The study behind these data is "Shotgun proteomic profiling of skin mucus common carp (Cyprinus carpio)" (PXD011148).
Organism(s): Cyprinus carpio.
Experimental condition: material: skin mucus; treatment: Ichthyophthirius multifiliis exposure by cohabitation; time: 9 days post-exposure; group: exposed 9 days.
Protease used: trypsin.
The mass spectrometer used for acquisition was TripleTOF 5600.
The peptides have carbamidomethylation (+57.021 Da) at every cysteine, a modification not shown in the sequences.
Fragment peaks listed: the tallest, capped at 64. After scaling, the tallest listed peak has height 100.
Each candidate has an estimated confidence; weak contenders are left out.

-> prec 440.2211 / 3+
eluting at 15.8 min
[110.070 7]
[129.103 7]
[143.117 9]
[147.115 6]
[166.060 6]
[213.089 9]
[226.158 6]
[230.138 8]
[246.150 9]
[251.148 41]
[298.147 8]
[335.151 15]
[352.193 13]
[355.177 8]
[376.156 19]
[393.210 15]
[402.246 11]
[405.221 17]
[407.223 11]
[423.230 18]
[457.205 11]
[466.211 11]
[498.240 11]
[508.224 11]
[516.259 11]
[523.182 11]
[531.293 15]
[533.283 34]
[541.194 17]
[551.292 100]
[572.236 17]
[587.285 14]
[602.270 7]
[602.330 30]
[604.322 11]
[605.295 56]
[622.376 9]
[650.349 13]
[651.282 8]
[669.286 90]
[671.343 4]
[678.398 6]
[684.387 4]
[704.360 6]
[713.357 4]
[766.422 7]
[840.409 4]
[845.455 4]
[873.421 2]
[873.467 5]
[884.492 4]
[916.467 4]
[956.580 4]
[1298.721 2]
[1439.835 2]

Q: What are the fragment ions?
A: 147.115 is y1 +K, 457.205 is y3 +YM(+15.99), 572.236 is y4 +D, 669.286 is y5 +P, 335.151 is y5^2, 251.148 is b2 +LH, 352.193 is b3 +T, 423.230 is b4 +A, 551.292 is b5 +Q, 650.349 is b6 +V, 129.103 is y1-H2O, 393.210 is y3-CH4SO, 651.282 is y5-H2O, 704.360 is y6-CH4SO, 405.221 is b4-H2O, 533.283 is b5-H2O, 523.182 is int PDYM(+15.99), 110.070 is H immonium

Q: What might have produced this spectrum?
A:
  LHTAQVPDYM(+15.99)K, 99%

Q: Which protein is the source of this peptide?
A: Uncharacterized protein (A0A8C1UWK8), residues 105 to 115 (not unique: other genes encoding it, 12).

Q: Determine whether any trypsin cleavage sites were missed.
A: No.

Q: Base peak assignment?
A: You are looking at b5 at m/z 551.292, which corresponds to the first 5 residues (LHTAQ), charge 1+.